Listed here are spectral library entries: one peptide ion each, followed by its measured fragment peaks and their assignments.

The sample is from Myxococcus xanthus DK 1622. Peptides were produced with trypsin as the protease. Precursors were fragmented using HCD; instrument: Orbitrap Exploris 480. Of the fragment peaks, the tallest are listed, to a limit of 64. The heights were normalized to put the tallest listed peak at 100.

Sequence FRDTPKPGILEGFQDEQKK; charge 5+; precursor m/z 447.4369
<pre>
268.166 = 13 [int PGI]
331.191 = 8
338.183 = 5
341.018 = 8
343.016 = 44
351.240 = 5
359.028 = 15
360.027 = 13
361.027 = 70
362.026 = 10
379.207 = 10
379.688 = 16 [y6-NH3++]
388.205 = 11 [y6++]
407.234 = 5
420.219 = 11
428.733 = 6
429.089 = 8
431.088 = 43
450.241 = 35 [b8++]
451.255 = 9
458.313 = 7
458.758 = 7
460.291 = 6
461.735 = 15 [y7++]
466.315 = 15
485.280 = 7
490.247 = 49 [y8++]
492.786 = 42
506.783 = 100 [b9++]
519.294 = 7
520.252 = 18 [b4]
532.309 = 8 [y4]
537.259 = 6
538.263 = 9
545.762 = 51 [y9-H2O++]
549.318 = 22
552.315 = 34
554.764 = 30 [y9++]
563.328 = 18 [b10++]
575.317 = 7
590.304 = 7
611.316 = 11 [y10++]
631.354 = 5
632.365 = 11
634.323 = 51
646.352 = 49
647.347 = 40 [y5]
648.359 = 12
651.395 = 7
689.373 = 17
708.405 = 23
724.412 = 6
745.403 = 24 [b6]
758.372 = 11 [y6-NH3]
761.403 = 16
762.418 = 6
763.359 = 8
765.429 = 6
775.396 = 14 [y6]
779.446 = 7
781.384 = 9
858.485 = 7
915.504 = 8
979.501 = 6 [y8]
</pre>
How sure: almost certain

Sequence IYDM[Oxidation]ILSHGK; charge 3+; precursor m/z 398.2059
<pre>
251.103 = 9
263.070 = 13
279.098 = 7
283.164 = 11
285.158 = 6
291.677 = 8
311.174 = 5
322.514 = 6
327.195 = 6
329.192 = 9
341.194 = 23 [y3]
342.130 = 11
355.707 = 100
369.226 = 6
375.179 = 5
380.201 = 3
389.222 = 5
389.715 = 4
401.220 = 5 [y7++]
412.249 = 76
413.208 = 3
421.898 = 14
426.133 = 11
426.732 = 8 [y8-CH4SO++]
428.225 = 23 [y4]
441.201 = 6
456.244 = 8
457.277 = 25
458.229 = 4
458.733 = 12 [y8++]
458.922 = 6
461.783 = 21
464.598 = 12
470.225 = 10
508.264 = 14 [y9-CH4SO++]
519.296 = 14
522.268 = 4
531.264 = 4 [y9-H2O++]
539.218 = 6 [b4]
540.260 = 11 [y9++]
541.312 = 26 [y5]
554.301 = 4
565.320 = 11
569.300 = 16
583.818 = 8
584.349 = 7
613.367 = 24
626.352 = 9
632.344 = 55
637.294 = 6
652.329 = 5
654.393 = 18 [y6]
655.406 = 6
663.356 = 4
670.341 = 18
681.384 = 3
684.405 = 19
693.381 = 6
698.320 = 5
737.431 = 6 [y7-CH4SO]
769.408 = 6
801.422 = 6 [y7]
852.462 = 4 [y8-CH4SO]
916.456 = 8 [y8]
</pre>
How sure: almost certain